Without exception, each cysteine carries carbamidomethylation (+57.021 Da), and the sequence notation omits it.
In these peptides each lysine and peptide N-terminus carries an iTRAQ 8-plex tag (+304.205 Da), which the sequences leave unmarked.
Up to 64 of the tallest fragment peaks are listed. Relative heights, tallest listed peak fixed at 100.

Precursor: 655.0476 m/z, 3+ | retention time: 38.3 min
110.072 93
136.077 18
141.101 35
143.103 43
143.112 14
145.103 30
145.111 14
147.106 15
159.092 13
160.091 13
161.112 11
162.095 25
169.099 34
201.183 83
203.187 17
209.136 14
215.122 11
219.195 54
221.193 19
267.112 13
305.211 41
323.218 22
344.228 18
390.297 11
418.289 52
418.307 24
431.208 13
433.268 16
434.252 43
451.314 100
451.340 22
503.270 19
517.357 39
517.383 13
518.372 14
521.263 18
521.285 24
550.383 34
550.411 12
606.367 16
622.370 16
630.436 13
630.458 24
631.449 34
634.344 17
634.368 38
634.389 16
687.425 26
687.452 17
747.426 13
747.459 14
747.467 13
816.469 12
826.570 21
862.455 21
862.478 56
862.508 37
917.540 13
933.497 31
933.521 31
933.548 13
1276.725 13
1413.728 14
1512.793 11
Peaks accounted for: y1 = 451.314; y2 = 550.383; y3 = 687.452; y3++ = 344.228; y4 = 816.469; y5 = 917.540; b1 = 434.252; b2 = 521.285; b3 = 634.368; b4 = 747.459; b5 = 862.478; b6 = 933.521; b10 = 1413.728; b11 = 1512.793; b2-H2O = 503.270; a3 = 606.367; imm(H) = 110.072; cleaved tag = 305.211
Best candidate: ESLLDALTEHVK
Chance of being right: 0.99
Modified residues: only the fixed ones
Theoretical neutral mass: 1962.1247 Da
Precursor mass error: -1.9 ppm
Matched intensity: 36%
Bonds covered: 11 of 11
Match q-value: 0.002
Measured neutral mass: 1962.121 Da
Residues the ladder does not order: none

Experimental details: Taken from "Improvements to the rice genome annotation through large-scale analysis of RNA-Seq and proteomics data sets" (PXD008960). The sample originates from Oryza sativa. Protease: trypsin.